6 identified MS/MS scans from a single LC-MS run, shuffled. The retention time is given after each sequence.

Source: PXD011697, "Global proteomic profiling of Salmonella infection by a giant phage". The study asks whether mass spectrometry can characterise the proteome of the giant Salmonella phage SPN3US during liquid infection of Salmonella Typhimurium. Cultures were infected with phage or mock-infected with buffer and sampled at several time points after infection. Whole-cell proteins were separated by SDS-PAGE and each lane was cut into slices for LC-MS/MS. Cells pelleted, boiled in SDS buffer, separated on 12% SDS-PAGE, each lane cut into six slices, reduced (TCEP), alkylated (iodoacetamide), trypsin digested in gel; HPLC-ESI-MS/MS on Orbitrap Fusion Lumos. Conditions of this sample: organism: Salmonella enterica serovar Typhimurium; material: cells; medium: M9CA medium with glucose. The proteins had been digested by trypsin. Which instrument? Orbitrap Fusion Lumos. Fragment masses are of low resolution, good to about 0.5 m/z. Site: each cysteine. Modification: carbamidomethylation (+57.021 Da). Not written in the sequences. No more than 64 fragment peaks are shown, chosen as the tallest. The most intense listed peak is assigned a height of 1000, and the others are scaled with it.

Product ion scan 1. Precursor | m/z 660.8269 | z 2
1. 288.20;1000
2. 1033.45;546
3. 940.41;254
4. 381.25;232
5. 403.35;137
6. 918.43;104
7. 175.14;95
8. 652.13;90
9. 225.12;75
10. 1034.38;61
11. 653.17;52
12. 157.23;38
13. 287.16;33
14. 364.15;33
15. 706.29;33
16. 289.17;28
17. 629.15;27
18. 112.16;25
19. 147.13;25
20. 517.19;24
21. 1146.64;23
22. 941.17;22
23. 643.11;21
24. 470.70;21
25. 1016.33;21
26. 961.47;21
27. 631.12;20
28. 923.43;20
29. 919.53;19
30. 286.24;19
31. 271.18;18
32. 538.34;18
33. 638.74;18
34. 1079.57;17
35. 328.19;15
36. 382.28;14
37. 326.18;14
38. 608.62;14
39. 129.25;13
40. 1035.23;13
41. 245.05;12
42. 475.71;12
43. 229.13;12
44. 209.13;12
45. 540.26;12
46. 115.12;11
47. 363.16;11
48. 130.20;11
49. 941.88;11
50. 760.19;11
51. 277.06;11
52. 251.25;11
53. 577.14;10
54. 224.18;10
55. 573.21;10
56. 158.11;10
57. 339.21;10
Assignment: SHRPPMPDDLR (99%)
Marked peaks:
1. 288.20;1000 y2
2. 1033.45;546 b9
3. 940.41;254 y8
4. 381.25;232 b3
5. 403.35;137 y3
6. 918.43;104 b8
7. 175.14;95 y1
8. 652.13;90 precursor-H2O 2+
9. 225.12;75 b2
10. 1034.38;61 b9 iso1
11. 653.17;52 unknown
12. 157.23;38 y1-H2O
13. 287.16;33 unknown
14. 364.15;33 b3-NH3
15. 706.29;33 b6
16. 289.17;28 unknown
17. 629.15;27 unknown
18. 112.16;25 unknown
19. 147.13;25 unknown
20. 517.19;24 b9 2+
21. 1146.64;23 b10
22. 941.17;22 unknown
23. 643.11;21 unknown
24. 470.70;21 y8 2+
25. 1016.33;21 b9-NH3
26. 961.47;21 unknown
27. 631.12;20 unknown
28. 923.43;20 y8-NH3
29. 919.53;19 b8 iso1
30. 286.24;19 unknown
31. 271.18;18 unknown
32. 538.34;18 unknown
33. 638.74;18 unknown
34. 1079.57;17 unknown
35. 328.19;15 unknown
36. 382.28;14 b3 iso1
37. 326.18;14 unknown
38. 608.62;14 unknown
39. 129.25;13 unknown
40. 1035.23;13 unknown
41. 245.05;12 unknown
42. 475.71;12 unknown
43. 229.13;12 unknown
44. 209.13;12 unknown
45. 540.26;12 unknown
46. 115.12;11 unknown
47. 363.16;11 unknown
48. 130.20;11 unknown
49. 941.88;11 unknown
50. 760.19;11 unknown
51. 277.06;11 unknown
52. 251.25;11 unknown
53. 577.14;10 unknown
54. 224.18;10 unknown
55. 573.21;10 unknown
56. 158.11;10 unknown
57. 339.21;10 unknown
Recorded at 43.7 min

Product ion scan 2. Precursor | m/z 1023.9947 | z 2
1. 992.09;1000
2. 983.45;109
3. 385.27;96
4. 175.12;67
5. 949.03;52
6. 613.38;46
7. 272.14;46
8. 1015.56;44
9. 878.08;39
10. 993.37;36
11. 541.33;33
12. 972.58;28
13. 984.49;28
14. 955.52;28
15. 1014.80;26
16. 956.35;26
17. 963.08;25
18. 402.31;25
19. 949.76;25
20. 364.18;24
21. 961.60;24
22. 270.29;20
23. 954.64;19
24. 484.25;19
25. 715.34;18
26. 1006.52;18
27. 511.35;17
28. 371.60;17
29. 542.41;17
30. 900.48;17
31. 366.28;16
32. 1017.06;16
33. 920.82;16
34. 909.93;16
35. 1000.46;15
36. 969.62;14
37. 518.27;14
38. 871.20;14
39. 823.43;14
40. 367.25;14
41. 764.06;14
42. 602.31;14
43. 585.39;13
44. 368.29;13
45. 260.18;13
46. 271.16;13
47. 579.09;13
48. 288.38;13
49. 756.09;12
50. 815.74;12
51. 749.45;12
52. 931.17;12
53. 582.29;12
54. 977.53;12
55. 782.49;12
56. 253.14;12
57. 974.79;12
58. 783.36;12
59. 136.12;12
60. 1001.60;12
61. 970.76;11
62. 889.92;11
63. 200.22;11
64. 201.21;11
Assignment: RIDVEGSNEM(+15.99)GQLAENLR (99%)
Marked peaks:
1. 992.09;1000 unknown
2. 983.45;109 b9-NH3
3. 385.27;96 b3
4. 175.12;67 y1
5. 949.03;52 unknown
6. 613.38;46 b5
7. 272.14;46 unknown
8. 1015.56;44 unknown
9. 878.08;39 unknown
10. 993.37;36 unknown
11. 541.33;33 unknown
12. 972.58;28 a9
13. 984.49;28 b9-NH3 iso1
14. 955.52;28 unknown
15. 1014.80;26 unknown
16. 956.35;26 unknown
17. 963.08;25 unknown
18. 402.31;25 y3
19. 949.76;25 unknown
20. 364.18;24 unknown
21. 961.60;24 unknown
22. 270.29;20 unknown
23. 954.64;19 unknown
24. 484.25;19 unknown
25. 715.34;18 unknown
26. 1006.52;18 unknown
27. 511.35;17 unknown
28. 371.60;17 unknown
29. 542.41;17 unknown
30. 900.48;17 unknown
31. 366.28;16 unknown
32. 1017.06;16 unknown
33. 920.82;16 unknown
34. 909.93;16 unknown
35. 1000.46;15 unknown
36. 969.62;14 unknown
37. 518.27;14 unknown
38. 871.20;14 unknown
39. 823.43;14 unknown
40. 367.25;14 unknown
41. 764.06;14 unknown
42. 602.31;14 unknown
43. 585.39;13 unknown
44. 368.29;13 unknown
45. 260.18;13 unknown
46. 271.16;13 unknown
47. 579.09;13 unknown
48. 288.38;13 unknown
49. 756.09;12 unknown
50. 815.74;12 unknown
51. 749.45;12 unknown
52. 931.17;12 unknown
53. 582.29;12 unknown
54. 977.53;12 unknown
55. 782.49;12 unknown
56. 253.14;12 unknown
57. 974.79;12 unknown
58. 783.36;12 unknown
59. 136.12;12 unknown
60. 1001.60;12 unknown
61. 970.76;11 unknown
62. 889.92;11 unknown
63. 200.22;11 unknown
64. 201.21;11 unknown
Recorded at 55.7 min

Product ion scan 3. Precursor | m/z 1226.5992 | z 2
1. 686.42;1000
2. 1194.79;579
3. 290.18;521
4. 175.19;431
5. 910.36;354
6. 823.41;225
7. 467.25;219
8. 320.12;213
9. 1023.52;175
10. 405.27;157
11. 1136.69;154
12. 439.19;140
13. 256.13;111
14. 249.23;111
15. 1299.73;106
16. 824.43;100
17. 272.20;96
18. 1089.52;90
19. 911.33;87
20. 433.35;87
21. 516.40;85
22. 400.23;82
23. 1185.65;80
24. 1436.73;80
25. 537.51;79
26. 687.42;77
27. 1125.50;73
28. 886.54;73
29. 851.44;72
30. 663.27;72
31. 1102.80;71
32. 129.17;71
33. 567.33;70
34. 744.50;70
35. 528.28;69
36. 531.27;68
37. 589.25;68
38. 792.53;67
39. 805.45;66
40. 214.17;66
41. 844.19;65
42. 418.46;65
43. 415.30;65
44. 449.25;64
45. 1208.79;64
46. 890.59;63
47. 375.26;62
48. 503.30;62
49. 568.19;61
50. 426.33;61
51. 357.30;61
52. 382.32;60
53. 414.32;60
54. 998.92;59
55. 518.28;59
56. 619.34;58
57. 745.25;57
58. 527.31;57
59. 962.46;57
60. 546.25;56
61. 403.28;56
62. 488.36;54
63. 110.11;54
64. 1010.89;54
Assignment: TM(+15.99)AFLTSTFHYLLSHPAIDDR (99%)
Marked peaks:
1. 686.42;1000 y6
2. 1194.79;579 unknown
3. 290.18;521 y2
4. 175.19;431 y1
5. 910.36;354 y8
6. 823.41;225 y7
7. 467.25;219 b4
8. 320.12;213 b3
9. 1023.52;175 y9
10. 405.27;157 y3
11. 1136.69;154 y10
12. 439.19;140 a4
13. 256.13;111 unknown
14. 249.23;111 b2
15. 1299.73;106 y11
16. 824.43;100 y7 iso1
17. 272.20;96 y2-H2O
18. 1089.52;90 unknown
19. 911.33;87 y8 iso1
20. 433.35;87 unknown
21. 516.40;85 unknown
22. 400.23;82 unknown
23. 1185.65;80 unknown
24. 1436.73;80 y12
25. 537.51;79 unknown
26. 687.42;77 y6 iso1
27. 1125.50;73 unknown
28. 886.54;73 y15 2+
29. 851.44;72 b8-H2O
30. 663.27;72 b6-H2O
31. 1102.80;71 y19 2+
32. 129.17;71 unknown
33. 567.33;70 unknown
34. 744.50;70 unknown
35. 528.28;69 unknown
36. 531.27;68 unknown
37. 589.25;68 y5
38. 792.53;67 y13 2+
39. 805.45;66 y7-H2O
40. 214.17;66 unknown
41. 844.19;65 unknown
42. 418.46;65 unknown
43. 415.30;65 unknown
44. 449.25;64 b4-H2O
45. 1208.79;64 unknown
46. 890.59;63 unknown
47. 375.26;62 unknown
48. 503.30;62 unknown
49. 568.19;61 unknown
50. 426.33;61 unknown
51. 357.30;61 unknown
52. 382.32;60 unknown
53. 414.32;60 unknown
54. 998.92;59 unknown
55. 518.28;59 y4
56. 619.34;58 unknown
57. 745.25;57 unknown
58. 527.31;57 unknown
59. 962.46;57 unknown
60. 546.25;56 unknown
61. 403.28;56 unknown
62. 488.36;54 unknown
63. 110.11;54 imm H
64. 1010.89;54 unknown
Recorded at 92.7 min

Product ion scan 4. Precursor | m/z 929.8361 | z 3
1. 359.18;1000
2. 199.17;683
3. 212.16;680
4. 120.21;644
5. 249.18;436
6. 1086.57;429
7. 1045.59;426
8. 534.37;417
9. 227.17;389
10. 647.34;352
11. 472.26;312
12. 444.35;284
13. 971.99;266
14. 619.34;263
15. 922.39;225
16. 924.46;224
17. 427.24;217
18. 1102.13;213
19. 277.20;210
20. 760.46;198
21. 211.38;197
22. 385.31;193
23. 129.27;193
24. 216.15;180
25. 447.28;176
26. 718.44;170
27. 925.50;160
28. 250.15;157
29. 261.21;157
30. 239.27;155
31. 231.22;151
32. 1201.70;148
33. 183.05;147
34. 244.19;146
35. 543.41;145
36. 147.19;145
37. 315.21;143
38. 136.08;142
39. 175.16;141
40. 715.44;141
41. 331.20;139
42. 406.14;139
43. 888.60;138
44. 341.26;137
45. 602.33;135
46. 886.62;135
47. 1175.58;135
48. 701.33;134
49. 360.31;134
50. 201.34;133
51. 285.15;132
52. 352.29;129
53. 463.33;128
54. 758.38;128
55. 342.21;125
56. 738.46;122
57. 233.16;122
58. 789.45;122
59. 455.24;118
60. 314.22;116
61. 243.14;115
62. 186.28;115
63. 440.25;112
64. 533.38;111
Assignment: LLPNFIFVANIESKDPTQIISGNEK (95%)
Marked peaks:
1. 359.18;1000 unknown
2. 199.17;683 a2
3. 212.16;680 unknown
4. 120.21;644 imm F
5. 249.18;436 unknown
6. 1086.57;429 y10
7. 1045.59;426 y19 2+
8. 534.37;417 y5
9. 227.17;389 b2
10. 647.34;352 y6
11. 472.26;312 unknown
12. 444.35;284 unknown
13. 971.99;266 y18 2+
14. 619.34;263 unknown
15. 922.39;225 y17 2+
16. 924.46;224 unknown
17. 427.24;217 unknown
18. 1102.13;213 y20 2+
19. 277.20;210 unknown
20. 760.46;198 y7
21. 211.38;197 unknown
22. 385.31;193 unknown
23. 129.27;193 unknown
24. 216.15;180 unknown
25. 447.28;176 y4
26. 718.44;170 unknown
27. 925.50;160 unknown
28. 250.15;157 unknown
29. 261.21;157 unknown
30. 239.27;155 unknown
31. 231.22;151 unknown
32. 1201.70;148 y11
33. 183.05;147 unknown
34. 244.19;146 unknown
35. 543.41;145 unknown
36. 147.19;145 y1
37. 315.21;143 unknown
38. 136.08;142 unknown
39. 175.16;141 unknown
40. 715.44;141 unknown
41. 331.20;139 unknown
42. 406.14;139 unknown
43. 888.60;138 y8
44. 341.26;137 unknown
45. 602.33;135 unknown
46. 886.62;135 unknown
47. 1175.58;135 y21 2+
48. 701.33;134 unknown
49. 360.31;134 unknown
50. 201.34;133 unknown
51. 285.15;132 unknown
52. 352.29;129 unknown
53. 463.33;128 unknown
54. 758.38;128 unknown
55. 342.21;125 unknown
56. 738.46;122 unknown
57. 233.16;122 unknown
58. 789.45;122 unknown
59. 455.24;118 unknown
60. 314.22;116 unknown
61. 243.14;115 unknown
62. 186.28;115 unknown
63. 440.25;112 unknown
64. 533.38;111 unknown
Recorded at 101.2 min

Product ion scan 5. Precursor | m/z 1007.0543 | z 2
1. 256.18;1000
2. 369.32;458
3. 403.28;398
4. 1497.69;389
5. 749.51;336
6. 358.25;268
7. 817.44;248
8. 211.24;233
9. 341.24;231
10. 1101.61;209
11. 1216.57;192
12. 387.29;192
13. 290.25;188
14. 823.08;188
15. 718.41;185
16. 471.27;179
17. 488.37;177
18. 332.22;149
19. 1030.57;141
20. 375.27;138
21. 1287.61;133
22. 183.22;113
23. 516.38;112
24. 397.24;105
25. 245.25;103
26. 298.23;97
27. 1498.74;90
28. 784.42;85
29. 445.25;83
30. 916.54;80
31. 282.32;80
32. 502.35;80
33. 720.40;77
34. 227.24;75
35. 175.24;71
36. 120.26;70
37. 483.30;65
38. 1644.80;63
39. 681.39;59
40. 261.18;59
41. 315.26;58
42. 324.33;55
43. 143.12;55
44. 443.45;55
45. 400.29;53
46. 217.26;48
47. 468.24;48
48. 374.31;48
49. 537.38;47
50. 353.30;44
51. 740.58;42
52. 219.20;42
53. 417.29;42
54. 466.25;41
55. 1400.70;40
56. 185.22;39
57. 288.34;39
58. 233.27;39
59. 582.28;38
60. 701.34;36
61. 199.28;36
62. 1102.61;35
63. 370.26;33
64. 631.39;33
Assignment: AALLFPLADANVVSEDVLR (99%)
Marked peaks:
1. 256.18;1000 b3
2. 369.32;458 b4 or y3-H2O
3. 403.28;398 unknown
4. 1497.69;389 y14
5. 749.51;336 y14 2+
6. 358.25;268 unknown
7. 817.44;248 y7
8. 211.24;233 unknown
9. 341.24;231 a4
10. 1101.61;209 y10
11. 1216.57;192 y11
12. 387.29;192 y3
13. 290.25;188 unknown
14. 823.08;188 y15 2+
15. 718.41;185 y6
16. 471.27;179 unknown
17. 488.37;177 a5
18. 332.22;149 unknown
19. 1030.57;141 y9
20. 375.27;138 unknown
21. 1287.61;133 y12
22. 183.22;113 unknown
23. 516.38;112 b5
24. 397.24;105 unknown
25. 245.25;103 unknown
26. 298.23;97 unknown
27. 1498.74;90 y14 iso1
28. 784.42;85 unknown
29. 445.25;83 unknown
30. 916.54;80 y8
31. 282.32;80 unknown
32. 502.35;80 y4
33. 720.40;77 unknown
34. 227.24;75 unknown
35. 175.24;71 y1
36. 120.26;70 unknown
37. 483.30;65 unknown
38. 1644.80;63 y15
39. 681.39;59 unknown
40. 261.18;59 unknown
41. 315.26;58 unknown
42. 324.33;55 unknown
43. 143.12;55 b2
44. 443.45;55 unknown
45. 400.29;53 unknown
46. 217.26;48 unknown
47. 468.24;48 unknown
48. 374.31;48 unknown
49. 537.38;47 unknown
50. 353.30;44 unknown
51. 740.58;42 y14-H2O 2+
52. 219.20;42 unknown
53. 417.29;42 unknown
54. 466.25;41 unknown
55. 1400.70;40 y13
56. 185.22;39 unknown
57. 288.34;39 y2
58. 233.27;39 unknown
59. 582.28;38 unknown
60. 701.34;36 y6-NH3
61. 199.28;36 unknown
62. 1102.61;35 y10 iso1
63. 370.26;33 unknown
64. 631.39;33 y5
Recorded at 104.7 min

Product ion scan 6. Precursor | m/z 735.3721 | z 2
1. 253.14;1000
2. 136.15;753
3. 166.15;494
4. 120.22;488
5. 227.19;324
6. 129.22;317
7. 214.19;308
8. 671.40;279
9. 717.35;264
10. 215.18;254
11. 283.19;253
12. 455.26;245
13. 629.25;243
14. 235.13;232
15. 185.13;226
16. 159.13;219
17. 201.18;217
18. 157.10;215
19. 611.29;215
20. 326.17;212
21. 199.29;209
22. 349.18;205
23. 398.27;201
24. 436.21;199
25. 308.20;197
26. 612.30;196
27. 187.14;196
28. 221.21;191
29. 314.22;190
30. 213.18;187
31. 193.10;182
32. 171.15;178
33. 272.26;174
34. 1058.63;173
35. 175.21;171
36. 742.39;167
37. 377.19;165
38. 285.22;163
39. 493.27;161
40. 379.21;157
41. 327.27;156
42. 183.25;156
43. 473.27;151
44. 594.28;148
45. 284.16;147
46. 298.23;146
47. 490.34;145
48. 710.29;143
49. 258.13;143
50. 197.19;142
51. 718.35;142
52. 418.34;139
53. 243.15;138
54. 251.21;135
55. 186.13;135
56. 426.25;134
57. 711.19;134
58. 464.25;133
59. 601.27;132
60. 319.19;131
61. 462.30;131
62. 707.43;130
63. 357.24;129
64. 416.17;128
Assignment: VNAGTWVLGVGYSF (99%)
Marked peaks:
1. 253.14;1000 y2
2. 136.15;753 imm Y
3. 166.15;494 y1
4. 120.22;488 imm F
5. 227.19;324 unknown
6. 129.22;317 unknown
7. 214.19;308 b2
8. 671.40;279 unknown
9. 717.35;264 unknown
10. 215.18;254 unknown
11. 283.19;253 unknown
12. 455.26;245 y4-H2O
13. 629.25;243 y6 or b6
14. 235.13;232 y2-H2O
15. 185.13;226 unknown
16. 159.13;219 imm W
17. 201.18;217 unknown
18. 157.10;215 unknown
19. 611.29;215 b6-H2O or y6-H2O
20. 326.17;212 unknown
21. 199.29;209 unknown
22. 349.18;205 unknown
23. 398.27;201 y3-H2O
24. 436.21;199 unknown
25. 308.20;197 unknown
26. 612.30;196 unknown
27. 187.14;196 unknown
28. 221.21;191 unknown
29. 314.22;190 a4
30. 213.18;187 unknown
31. 193.10;182 unknown
32. 171.15;178 unknown
33. 272.26;174 unknown
34. 1058.63;173 unknown
35. 175.21;171 unknown
36. 742.39;167 y7
37. 377.19;165 unknown
38. 285.22;163 b3
39. 493.27;161 unknown
40. 379.21;157 unknown
41. 327.27;156 unknown
42. 183.25;156 unknown
43. 473.27;151 y4
44. 594.28;148 unknown
45. 284.16;147 unknown
46. 298.23;146 unknown
47. 490.34;145 unknown
48. 710.29;143 b7-H2O
49. 258.13;143 unknown
50. 197.19;142 b2-NH3
51. 718.35;142 unknown
52. 418.34;139 unknown
53. 243.15;138 unknown
54. 251.21;135 unknown
55. 186.13;135 unknown
56. 426.25;134 b5-NH3
57. 711.19;134 unknown
58. 464.25;133 unknown
59. 601.27;132 a6
60. 319.19;131 unknown
61. 462.30;131 unknown
62. 707.43;130 unknown
63. 357.24;129 unknown
64. 416.17;128 y3
Recorded at 104.4 min